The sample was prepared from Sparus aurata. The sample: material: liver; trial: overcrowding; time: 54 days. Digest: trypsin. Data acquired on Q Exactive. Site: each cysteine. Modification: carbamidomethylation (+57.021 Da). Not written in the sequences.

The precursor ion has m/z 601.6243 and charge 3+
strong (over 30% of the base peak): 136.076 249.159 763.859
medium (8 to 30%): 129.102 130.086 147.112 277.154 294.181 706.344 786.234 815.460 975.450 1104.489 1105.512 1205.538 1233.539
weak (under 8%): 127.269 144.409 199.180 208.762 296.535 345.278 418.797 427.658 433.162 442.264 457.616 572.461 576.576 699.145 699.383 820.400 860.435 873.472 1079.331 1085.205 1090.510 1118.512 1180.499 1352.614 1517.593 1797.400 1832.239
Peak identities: 129.102 [y1-H2O], 130.086 [y1-NH3], 136.076 [imm(Y)], 147.112 [y1], 249.159 [a2], 277.154 [b2], 294.181 [y2], 706.344 [y12++], 763.859 [y13++], 820.400 [y14++]
Peptide candidates:
* YLDSVRPFASDEEFK | 0.90
Modified residues: none
Molecular formula: C82H119N19O27
Cleavages seen: 5 of 14
Species: Sparus aurata
Neutral mass: 1801.851 Da